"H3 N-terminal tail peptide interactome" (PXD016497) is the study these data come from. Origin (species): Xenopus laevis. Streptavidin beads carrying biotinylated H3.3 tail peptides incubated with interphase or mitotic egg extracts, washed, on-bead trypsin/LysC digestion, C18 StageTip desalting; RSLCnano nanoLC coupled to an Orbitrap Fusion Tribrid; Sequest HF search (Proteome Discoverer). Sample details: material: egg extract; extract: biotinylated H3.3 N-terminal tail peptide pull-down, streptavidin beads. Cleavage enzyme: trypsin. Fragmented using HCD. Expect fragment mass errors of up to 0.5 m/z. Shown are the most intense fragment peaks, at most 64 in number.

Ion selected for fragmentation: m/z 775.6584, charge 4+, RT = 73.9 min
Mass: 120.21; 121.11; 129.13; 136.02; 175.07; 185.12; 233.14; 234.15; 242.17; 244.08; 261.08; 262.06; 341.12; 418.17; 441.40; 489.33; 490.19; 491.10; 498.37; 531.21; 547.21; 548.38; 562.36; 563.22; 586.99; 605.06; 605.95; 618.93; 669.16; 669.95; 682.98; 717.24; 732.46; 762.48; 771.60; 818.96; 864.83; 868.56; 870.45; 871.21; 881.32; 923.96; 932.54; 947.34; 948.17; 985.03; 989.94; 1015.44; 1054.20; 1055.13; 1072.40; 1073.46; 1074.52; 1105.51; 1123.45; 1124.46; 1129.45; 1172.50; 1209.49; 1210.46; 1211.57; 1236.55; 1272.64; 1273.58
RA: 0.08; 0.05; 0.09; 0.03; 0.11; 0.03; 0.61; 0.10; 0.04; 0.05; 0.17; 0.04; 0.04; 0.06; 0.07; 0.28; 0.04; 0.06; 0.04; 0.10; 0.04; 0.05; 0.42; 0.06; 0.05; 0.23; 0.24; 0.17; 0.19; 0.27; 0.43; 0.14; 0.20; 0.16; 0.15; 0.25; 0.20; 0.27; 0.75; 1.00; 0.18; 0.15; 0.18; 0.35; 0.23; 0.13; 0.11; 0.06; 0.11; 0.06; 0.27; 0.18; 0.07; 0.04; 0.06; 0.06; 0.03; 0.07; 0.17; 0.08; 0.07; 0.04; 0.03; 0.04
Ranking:
#1 FIDDPRHIEIQVLADKHGNALWLNER | confident
Modified residues: none | Molecular formula: C139H215N41O40 | Calculated mass: 3098.6050 Da | Bonds covered: 16 of 25 | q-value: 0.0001 | Source protein: Propionyl-CoA carboxylase alpha chain, mitochondrial (pcca.L, A0A1L8HH71) | Location: 259-284 | Measured neutral mass: 3098.604 Da | Order not fixed by the main ion series: P5-H7, I8-E9, A14-K16, N19-L21, N24-E25
Fragment ions:
175.07 → y1
233.14 → a2
261.08 → b2
418.17 → y3
441.40 → b7(2+)
491.10 → b4
531.21 → y4
562.36 → b9(2+)
618.93 → b10(2+)
682.98 → b11(2+)
717.24 → y5
732.46 → b12(2+)
762.48 → y13(2+)
818.96 → y14(2+)
868.56 → y15(2+)
870.45 → y22(3+)
881.32 → b7
932.54 → y16(2+)
947.34 → y24(3+)
985.03 → y25(3+)
1015.44 → y8
1072.40 → y9
1073.46 → y9 M+1
1105.51 → b9-18
1123.45 → b9
1209.49 → y10
1210.46 → y10 M+1
1236.55 → b10